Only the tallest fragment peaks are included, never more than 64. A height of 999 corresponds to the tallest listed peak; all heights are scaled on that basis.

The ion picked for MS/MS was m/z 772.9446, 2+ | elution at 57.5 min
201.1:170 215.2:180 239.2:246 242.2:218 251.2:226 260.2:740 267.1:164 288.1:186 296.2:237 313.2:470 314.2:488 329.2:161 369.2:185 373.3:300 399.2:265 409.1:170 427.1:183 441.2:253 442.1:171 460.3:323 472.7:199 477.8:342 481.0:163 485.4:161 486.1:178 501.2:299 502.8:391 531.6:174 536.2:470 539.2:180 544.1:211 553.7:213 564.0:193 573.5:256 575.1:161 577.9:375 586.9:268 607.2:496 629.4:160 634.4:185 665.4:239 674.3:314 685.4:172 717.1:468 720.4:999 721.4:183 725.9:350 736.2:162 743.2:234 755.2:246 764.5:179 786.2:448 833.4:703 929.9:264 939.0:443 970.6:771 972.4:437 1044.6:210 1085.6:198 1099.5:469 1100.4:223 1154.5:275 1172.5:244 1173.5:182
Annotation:
m/z 260.2: y2
m/z 373.3: y3
m/z 460.3: y4
m/z 573.5: y5
m/z 1044.6: y9
m/z 501.2: b4
m/z 685.4: b6
m/z 972.4: b8
m/z 1085.6: b9
m/z 1172.5: b10
m/z 586.9: b10++
m/z 242.2: y2-H2O
m/z 369.2: b3-NH3
m/z 1154.5: b10-H2O
m/z 1173.5: b10 iso1
Ranking:
1. TRQDLATWLSLLK (confidence 99%)
Modifications: none; Chemical formula: C70H117N19O20; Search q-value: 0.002; Protein match: Putative teichuronic acid biosynthesis glycosyltransferase TuaG (tuaG, O32268); Protein positions: 176-188; Species: Bacillus subtilis; Precursor neutral mass: 1543.875 Da; Residues the ladder does not order: T1-D4, L5-A6, T7-W8, L12-K13

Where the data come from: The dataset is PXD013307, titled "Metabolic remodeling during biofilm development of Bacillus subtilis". Organism(s): Bacillus subtilis subsp. subtilis NCIB 3610 = ATCC 6051 = DSM 10. Conditions of this sample: strain: NCIB 3610; material: pellicle biofilm cells; time: 28 h. Proteins were cut into peptides with trypsin. Fragmented using HCD. Fragments were measured at unit resolution, so match them within 0.5 m/z.